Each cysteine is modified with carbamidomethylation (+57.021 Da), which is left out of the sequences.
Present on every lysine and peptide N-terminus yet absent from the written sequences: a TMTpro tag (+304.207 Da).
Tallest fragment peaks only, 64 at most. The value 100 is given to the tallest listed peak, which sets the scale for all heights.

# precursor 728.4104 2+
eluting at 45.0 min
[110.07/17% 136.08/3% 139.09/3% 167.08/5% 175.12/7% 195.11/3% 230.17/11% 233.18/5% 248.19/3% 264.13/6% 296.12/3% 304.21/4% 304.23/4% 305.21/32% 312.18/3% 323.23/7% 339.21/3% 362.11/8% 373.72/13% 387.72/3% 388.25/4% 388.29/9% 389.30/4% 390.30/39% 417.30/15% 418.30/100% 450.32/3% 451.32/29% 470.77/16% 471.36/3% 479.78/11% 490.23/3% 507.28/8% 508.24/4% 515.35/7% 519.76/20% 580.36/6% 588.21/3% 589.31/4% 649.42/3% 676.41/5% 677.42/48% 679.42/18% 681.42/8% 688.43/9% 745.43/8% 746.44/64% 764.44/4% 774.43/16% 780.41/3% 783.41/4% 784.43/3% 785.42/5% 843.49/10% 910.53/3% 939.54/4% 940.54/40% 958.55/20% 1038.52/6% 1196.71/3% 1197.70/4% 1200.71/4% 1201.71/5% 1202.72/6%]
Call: LPPS[Phospho]PEK
Estimated confidence: firm
Chemical formula: C51[13C]14H109N10[15N]4O20P; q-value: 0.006; Source protein: Microtubule-associated protein 4 (MAP4, P27816); Position in protein: 693-699; Protein's organism: Homo sapiens; Precursor neutral mass: 1454.806 Da; Order not fixed by the main ion series: P3-S4
Fragment assignments: {"451.32": "y1", "580.36": "y2", "677.42": "y3", "1038.52": "y6", "519.76": "y6++", "418.30": "b1", "515.35": "b2", "746.44": "y4-H3PO4", "373.72": "y4-H3PO4++", "843.49": "y5-H3PO4", "940.54": "y6-H3PO4", "470.77": "y6-H3PO4++", "681.42": "b4-H3PO4", "390.30": "a1", "679.42": "precursor-H3PO4++", "195.11": "int PP", "362.11": "int PPS[Phospho]", "588.21": "int PPS[Phospho]PE", "305.21": "cleaved tag"}

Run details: Species of origin: Homo sapiens. Conditions of this sample: strain: HEC-50B; material: cells; time: 12 days culture; extract: phosphopeptides (Fe-NTA enrichment); mixed conditions: wild type and MAPK14 knockout, 2D monolayer and 3D spheroid; fraction: 2. Peptides were generated by digestion with trypsin. Mass spectrometer: Orbitrap Exploris 480. Fragmentation method: HCD.